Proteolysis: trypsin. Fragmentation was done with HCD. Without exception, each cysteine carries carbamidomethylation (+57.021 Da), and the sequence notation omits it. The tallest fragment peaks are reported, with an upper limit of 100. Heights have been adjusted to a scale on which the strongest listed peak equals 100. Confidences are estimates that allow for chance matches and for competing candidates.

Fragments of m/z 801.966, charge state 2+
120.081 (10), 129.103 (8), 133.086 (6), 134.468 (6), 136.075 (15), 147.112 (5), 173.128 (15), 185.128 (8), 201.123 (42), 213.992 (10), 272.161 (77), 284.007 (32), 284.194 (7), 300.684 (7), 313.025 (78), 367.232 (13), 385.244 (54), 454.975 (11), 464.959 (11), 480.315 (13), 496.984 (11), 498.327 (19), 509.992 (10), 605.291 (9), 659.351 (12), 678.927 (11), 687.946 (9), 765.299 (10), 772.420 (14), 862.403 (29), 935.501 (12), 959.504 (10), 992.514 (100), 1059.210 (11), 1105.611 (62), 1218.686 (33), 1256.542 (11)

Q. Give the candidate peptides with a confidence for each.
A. SLALLLGYLHDFLK
How sure: 0.99

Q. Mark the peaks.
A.
y8+	992.514
b3+	272.161
y9+	1105.611
b4+	385.244
b2+	201.123
y10+	1218.686
b5+	498.327
a2+	173.128
imm(Y)	136.075
b4-H2O+	367.232
b5-H2O+	480.315
y5+	659.351
y7+	935.501
imm(F)	120.081
y1-H2O+	129.103
int LA	185.128
int LLG	284.194
y1+	147.112

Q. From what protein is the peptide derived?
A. Mortality factor 4-like protein 2 (MORF4L2, Q15014), residues 248 to 261.

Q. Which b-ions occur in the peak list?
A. b2, b3, b4 and b5.

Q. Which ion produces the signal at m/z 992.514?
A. The signal at m/z 992.514 is annotated y8+: the last 8 residues (GYLHDFLK), charge 1+.

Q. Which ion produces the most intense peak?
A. m/z 992.514 is assigned as y8+, that is, the last 8 residues (GYLHDFLK), charge 1+.